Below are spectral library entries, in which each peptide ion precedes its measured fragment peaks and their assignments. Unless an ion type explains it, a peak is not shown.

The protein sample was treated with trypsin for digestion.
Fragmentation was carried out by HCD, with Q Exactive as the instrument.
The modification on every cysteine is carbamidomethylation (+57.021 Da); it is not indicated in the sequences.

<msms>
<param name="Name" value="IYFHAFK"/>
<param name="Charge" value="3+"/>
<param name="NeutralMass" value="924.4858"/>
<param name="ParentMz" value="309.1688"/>
<msms>
  <pt mz="649.344" rel="102" assignment="y5"/>
  <pt mz="519.232" rel="31" assignment="internal YFHA"/>
  <pt mz="502.277" rel="159" assignment="y4"/>
  <pt mz="484.265" rel="30" assignment="y4-H2O"/>
  <pt mz="448.198" rel="54" assignment="internal YFH"/>
  <pt mz="406.707" rel="112" assignment="y6^2"/>
  <pt mz="398.196" rel="21" assignment="y6-NH3^2"/>
  <pt mz="365.217" rel="101" assignment="y3"/>
  <pt mz="356.171" rel="91" assignment="internal FHA"/>
  <pt mz="325.176" rel="109" assignment="y5^2"/>
  <pt mz="311.137" rel="26" assignment="internal YF"/>
  <pt mz="294.181" rel="64" assignment="y2"/>
  <pt mz="285.133" rel="62" assignment="internal FH"/>
  <pt mz="283.144" rel="194" assignment="internal YF-CO"/>
  <pt mz="257.139" rel="14" assignment="internal FH-CO"/>
  <pt mz="251.642" rel="135" assignment="y4^2"/>
  <pt mz="249.160" rel="37" assignment="a2"/>
  <pt mz="209.103" rel="137" assignment="internal HA"/>
  <pt mz="181.108" rel="17" assignment="internal HA-CO"/>
  <pt mz="147.113" rel="118" assignment="y1"/>
  <pt mz="136.076" rel="602" assignment="imm(Y)"/>
  <pt mz="130.086" rel="90" assignment="y1-NH3"/>
  <pt mz="129.102" rel="146" assignment="y1-H2O"/>
  <pt mz="120.081" rel="155" assignment="imm(F)"/>
  <pt mz="110.072" rel="100" assignment="imm(H)"/>
  <pt mz="86.097" rel="999" assignment="imm(L/I)"/>
  <pt mz="84.081" rel="133" assignment="imm(K-NH3)"/>
</msms>
</msms>
How sure: confident